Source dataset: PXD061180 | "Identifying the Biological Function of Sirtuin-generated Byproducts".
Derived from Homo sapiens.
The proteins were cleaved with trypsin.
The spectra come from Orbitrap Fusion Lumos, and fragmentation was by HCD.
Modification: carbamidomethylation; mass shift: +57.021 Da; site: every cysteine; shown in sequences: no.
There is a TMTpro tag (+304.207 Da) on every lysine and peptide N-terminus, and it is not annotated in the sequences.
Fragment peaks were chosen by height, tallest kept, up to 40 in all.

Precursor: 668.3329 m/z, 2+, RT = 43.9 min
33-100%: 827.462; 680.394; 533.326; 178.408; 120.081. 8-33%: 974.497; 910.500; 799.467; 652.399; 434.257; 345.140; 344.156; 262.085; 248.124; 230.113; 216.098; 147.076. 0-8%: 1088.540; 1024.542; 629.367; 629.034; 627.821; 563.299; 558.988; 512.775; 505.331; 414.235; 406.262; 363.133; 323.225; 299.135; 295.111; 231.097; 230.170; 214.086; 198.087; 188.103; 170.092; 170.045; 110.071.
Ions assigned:
| m/z | ion |
|---|---|
| 147.076 | y(1) +Q |
| 248.124 | y(2) +T |
| 434.257 | b(1) +E |
| 533.326 | b(2) +V |
| 680.394 | b(3) +F |
| 827.462 | b(4) +F |
| 974.497 | b(5) +M[+15.9949] |
| 1088.540 | b(6) +N |
| 230.113 | y(2)-H2O |
| 231.097 | y(2)-NH3 |
| 344.156 | y(3)-H2O |
| 345.140 | y(3)-NH3 |
| 910.500 | b(5)-CH4SO |
| 1024.542 | b(6)-CH4SO |
| 406.262 | a(1) |
| 505.331 | a(2) |
| 652.399 | a(3) |
| 799.467 | a(4) |
| 188.103 | int. NT-CO |
| 198.087 | int. NT-H2O |
| 216.098 | int. NT |
| 262.085 | int. M[+15.9949]N |
| 295.111 | int. FM[+15.9949] |
| 363.133 | int. M[+15.9949]NT |
| 120.081 | imm. F |
Suggested sequence: EVFFM[+15.9949]NTQ
P(correct): 99%
Formula: C54[13C]7H91N11[15N]2O18S
Calculated monoisotopic mass: 1334.6501 Da
Error: +0.8 ppm
Share of listed intensity explained: 80%
Cleavages seen: 7 of 7
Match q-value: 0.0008
Source protein: Acetyl-CoA carboxylase 1 (ACACA, Q13085)
Residues: 959-966
Precursor neutral mass: 1334.651 Da
Order not shown by the fragments: none